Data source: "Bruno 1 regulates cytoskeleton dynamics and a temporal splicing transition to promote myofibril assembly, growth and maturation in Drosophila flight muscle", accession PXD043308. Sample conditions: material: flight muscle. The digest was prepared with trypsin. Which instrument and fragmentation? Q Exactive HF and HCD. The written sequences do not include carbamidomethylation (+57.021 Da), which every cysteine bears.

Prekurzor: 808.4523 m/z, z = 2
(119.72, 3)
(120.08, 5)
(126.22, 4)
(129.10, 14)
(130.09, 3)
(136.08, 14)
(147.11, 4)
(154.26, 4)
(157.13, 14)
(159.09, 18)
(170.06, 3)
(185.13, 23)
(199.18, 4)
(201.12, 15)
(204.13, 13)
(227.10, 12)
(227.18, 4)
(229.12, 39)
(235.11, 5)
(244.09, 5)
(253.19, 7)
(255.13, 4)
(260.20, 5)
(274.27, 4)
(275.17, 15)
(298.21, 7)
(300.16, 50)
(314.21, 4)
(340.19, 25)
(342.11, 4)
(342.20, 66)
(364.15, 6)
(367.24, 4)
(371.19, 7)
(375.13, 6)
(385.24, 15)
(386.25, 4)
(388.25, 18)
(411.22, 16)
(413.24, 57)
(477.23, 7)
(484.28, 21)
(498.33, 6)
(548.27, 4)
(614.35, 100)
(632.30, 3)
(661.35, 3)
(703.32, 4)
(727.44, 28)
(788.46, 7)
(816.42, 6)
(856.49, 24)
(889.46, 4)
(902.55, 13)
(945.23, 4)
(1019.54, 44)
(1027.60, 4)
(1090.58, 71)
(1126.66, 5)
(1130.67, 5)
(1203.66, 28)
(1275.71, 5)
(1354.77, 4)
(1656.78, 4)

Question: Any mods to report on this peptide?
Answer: No, nothing to report.

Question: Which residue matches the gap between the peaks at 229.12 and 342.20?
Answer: Peak-to-peak difference 113.08; matches leucine or isoleucine (L/I), residue mass 113.08.

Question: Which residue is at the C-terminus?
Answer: It is lysine (K).

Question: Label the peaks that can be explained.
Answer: 147.11 y1 +K, 204.13 y2 +G, 275.17 y3 +A, 388.25 y4 +L, 614.35 y6 +PE, 727.44 y7 +L, 856.49 y8 +E, 1019.54 y9 +Y, 1090.58 y10 +A, 1203.66 y11 +I, 229.12 b2 +LD, 342.20 b3 +L, 413.24 b4 +A, 889.46 b8, 129.10 y1-H2O, 130.09 y1-NH3, 201.12 a2, 314.21 a3, 385.24 a4, 157.13 internal LA-CO, 185.13 internal LA, 227.10 internal PE, 235.11 internal AY, 298.21 internal LAI, 300.16 internal DLA, 340.19 internal ELP, 371.19 internal ELAG, 411.22 internal PELA, 477.23 internal IAYE, 136.08 imm. Y

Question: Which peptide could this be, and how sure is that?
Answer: LDLAIAYELPELAGK (prob. 99%)

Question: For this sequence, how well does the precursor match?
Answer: Calc. m/z 808.4507, error +2.0 ppm.

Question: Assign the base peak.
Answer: For m/z 614.35, the assignment is y6: the last 6 residues (PELAGK), charge 1+.

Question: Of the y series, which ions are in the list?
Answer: y1, y2, y3, y4, y6, y7, y8, y9, y10 and y11.

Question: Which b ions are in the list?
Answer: b2, b3, b4 and b8.